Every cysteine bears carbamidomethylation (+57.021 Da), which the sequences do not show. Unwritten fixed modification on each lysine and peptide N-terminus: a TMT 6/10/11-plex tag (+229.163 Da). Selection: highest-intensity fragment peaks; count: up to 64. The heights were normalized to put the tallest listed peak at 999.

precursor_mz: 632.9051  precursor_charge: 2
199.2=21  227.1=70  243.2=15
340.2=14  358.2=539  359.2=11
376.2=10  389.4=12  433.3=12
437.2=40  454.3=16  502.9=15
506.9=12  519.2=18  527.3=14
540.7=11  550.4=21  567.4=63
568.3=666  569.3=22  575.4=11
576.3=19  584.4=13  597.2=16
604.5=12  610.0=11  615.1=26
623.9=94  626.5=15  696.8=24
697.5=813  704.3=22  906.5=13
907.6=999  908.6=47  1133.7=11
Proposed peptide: LALGIPLPEL, weak or IALGIPLPEI, weak
The sequence fits with Ile and with Leu.
Fragment annotation (first sequence): 358.2: y_3 | 568.3: y_5 | 697.5: b_5 | 907.6: b_7 | 1133.7: b_9 | 550.4: y_5-H2O | 567.4: b_4-NH3 | 623.9: precursor-H2O²⁺ | 359.2: y_3 isotope | 569.3: y_5 isotope | 908.6: b_7 isotope

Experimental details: The sample derives from Rattus norvegicus. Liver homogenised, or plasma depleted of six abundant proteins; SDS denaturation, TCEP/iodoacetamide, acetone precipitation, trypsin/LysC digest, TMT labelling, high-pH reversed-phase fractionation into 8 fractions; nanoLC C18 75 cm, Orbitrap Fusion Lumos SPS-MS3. Conditions of this sample: strain: Han Wistar (RjHan:WI); time: 12 weeks on diet; diet: CDAA and CSAA animals mixed in one TMT plex. The sample was digested using trypsin. The measurements used Orbitrap Fusion Lumos as the mass spectrometer and CID for fragmentation. Fragments were measured at unit resolution, so match them within 0.5 m/z.